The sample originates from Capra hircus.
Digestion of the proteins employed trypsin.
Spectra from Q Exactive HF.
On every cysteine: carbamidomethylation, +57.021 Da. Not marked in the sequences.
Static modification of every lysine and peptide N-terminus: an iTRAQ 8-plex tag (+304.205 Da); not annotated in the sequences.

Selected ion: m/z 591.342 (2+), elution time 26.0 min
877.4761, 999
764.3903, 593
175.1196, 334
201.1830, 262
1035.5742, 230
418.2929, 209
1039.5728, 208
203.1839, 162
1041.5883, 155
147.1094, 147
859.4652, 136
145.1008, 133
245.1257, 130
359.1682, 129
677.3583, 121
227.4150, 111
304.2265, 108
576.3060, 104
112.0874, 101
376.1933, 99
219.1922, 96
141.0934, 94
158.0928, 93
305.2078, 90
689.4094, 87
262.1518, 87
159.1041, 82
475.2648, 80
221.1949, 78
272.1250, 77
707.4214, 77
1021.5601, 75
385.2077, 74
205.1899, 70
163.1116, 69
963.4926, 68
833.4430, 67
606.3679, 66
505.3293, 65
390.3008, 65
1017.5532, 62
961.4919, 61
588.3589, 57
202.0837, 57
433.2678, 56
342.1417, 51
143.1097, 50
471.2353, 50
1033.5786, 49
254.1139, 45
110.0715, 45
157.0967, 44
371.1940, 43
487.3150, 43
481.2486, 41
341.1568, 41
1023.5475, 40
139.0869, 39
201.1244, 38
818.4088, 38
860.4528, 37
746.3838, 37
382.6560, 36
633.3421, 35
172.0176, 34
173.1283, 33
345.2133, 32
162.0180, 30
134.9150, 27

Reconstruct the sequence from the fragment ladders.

Given a precursor m/z of 591.342 and a charge of 2+, the neutral mass equals 1180.669 Da.

From the C-terminus, the y series, with water plus one proton (19.018) as its origin:
y1 175.1196: +156.1018 = R
y2 262.1518: +87.0322 = S
y3 376.1933: +114.0415 = N
y4 475.2648: +99.0715 = V
y5 576.3060: +101.0412 = T
y6 677.3583: +101.0523 = T
y7 764.3903: +87.0320 = S
The whole peptide (MH+) lies 417.29 above the last y ion, matching L/I with the terminal +304.21

b ladder from the N-terminus, baseline proton = 1.007:
b1 418.2929: +417.2856 = L/I with the terminal +304.21
b2 505.3293: +87.0364 = S
b3 606.3679: +101.0386 = T
b4 707.4214: +101.0535 = T

Calculated mass 1180.672 Da; matched peptide LSTTVNSR. The steps do not tell L from I, so the letters chosen there are not shown by the ladders.

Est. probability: 99%
Fragment ions: immonium R-17 = 112.0874; y(1)-17 = 158.0928; y(1) = 175.1196; y(2)-17 = 245.1257; y(2) = 262.1518; y(3)-17 = 359.1682; y(3) = 376.1933; a(1) = 390.3008; b(1) = 418.2929; y(4) = 475.2648; b(2)-18 = 487.3150; b(2) = 505.3293; y(5) = 576.3060; b(3)-18 = 588.3589; b(3) = 606.3679; y(6) = 677.3583; b(4)-18 = 689.4094; b(4) = 707.4214; y(7)-18 = 746.3838; y(7) = 764.3903